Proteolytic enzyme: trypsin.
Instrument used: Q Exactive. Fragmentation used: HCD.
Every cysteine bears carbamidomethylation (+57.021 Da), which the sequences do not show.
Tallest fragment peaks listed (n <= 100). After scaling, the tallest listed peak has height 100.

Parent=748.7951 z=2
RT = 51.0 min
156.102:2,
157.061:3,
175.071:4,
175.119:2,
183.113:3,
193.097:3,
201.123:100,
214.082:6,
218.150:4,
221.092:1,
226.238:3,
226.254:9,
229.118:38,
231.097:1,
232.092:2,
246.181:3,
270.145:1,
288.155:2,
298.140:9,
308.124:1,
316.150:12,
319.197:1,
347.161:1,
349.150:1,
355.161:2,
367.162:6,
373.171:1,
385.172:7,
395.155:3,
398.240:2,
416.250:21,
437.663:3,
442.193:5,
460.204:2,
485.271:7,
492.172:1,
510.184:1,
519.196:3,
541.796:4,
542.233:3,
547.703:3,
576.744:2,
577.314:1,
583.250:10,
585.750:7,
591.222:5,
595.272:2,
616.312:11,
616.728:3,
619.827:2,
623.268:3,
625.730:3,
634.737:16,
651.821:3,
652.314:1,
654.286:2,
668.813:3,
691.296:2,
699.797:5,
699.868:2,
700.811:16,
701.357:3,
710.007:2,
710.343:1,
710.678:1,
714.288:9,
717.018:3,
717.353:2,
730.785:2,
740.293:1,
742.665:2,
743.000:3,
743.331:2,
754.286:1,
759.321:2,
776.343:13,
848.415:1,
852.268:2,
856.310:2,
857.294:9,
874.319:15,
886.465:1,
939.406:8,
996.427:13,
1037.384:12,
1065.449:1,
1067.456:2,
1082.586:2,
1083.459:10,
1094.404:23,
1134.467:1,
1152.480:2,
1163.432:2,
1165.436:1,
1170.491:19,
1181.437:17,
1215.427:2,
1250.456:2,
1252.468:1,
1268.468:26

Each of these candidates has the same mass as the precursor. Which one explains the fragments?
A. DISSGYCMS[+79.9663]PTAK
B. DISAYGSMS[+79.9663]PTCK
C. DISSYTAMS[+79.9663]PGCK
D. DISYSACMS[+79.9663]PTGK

Option A: DISSGYCMS[+79.9663]PTAK. Matched b and y ions stand at 19 for A, 6 for B, 8 for C and 6 for D.

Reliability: 0.99
Assigned peaks: 201.123: a2 | 229.118: b2 | 1268.468: y11 | 1094.404: y9 | 416.250: y4 | 1170.491: y11-H3PO4 | 1181.437: y10 | 634.737: y11 2+ | 874.319: y7 | 776.343: y7-H3PO4 | 996.427: y9-H3PO4 | 316.150: b3 | 1037.384: y8 | 616.312: y6-H3PO4 | 583.250: y5 | 1083.459: y10-H3PO4 | 714.288: y6 | 298.140: b3-H2O | 857.294: y7-NH3 | 939.406: y8-H3PO4 | 485.271: y5-H3PO4 | 585.750: y11-H3PO4 2+ | 385.172: b4-H2O | 214.082: internal SSG-H2O | 442.193: b5-H2O | 591.222: y10 2+ | 175.071: internal SS | 218.150: y2 | 193.097: internal GY-CO | 519.196: y8 2+ | 395.155: internal SSGY | 623.268: b6 | 437.663: y7 2+ | 157.061: internal SS-H2O | 547.703: y9 2+ | 542.233: y10-H3PO4 2+ | 625.730: y11-H2O 2+ | 1250.456: y11-H2O | 460.204: b5 | 232.092: internal SSG | 856.310: y7-H2O | 595.272: a6 | 1163.432: y10-H2O | 288.155: a3 | 398.240: y4-H2O | 319.197: y3 | 270.145: internal PTA | 308.124: internal SGY | 221.092: internal GY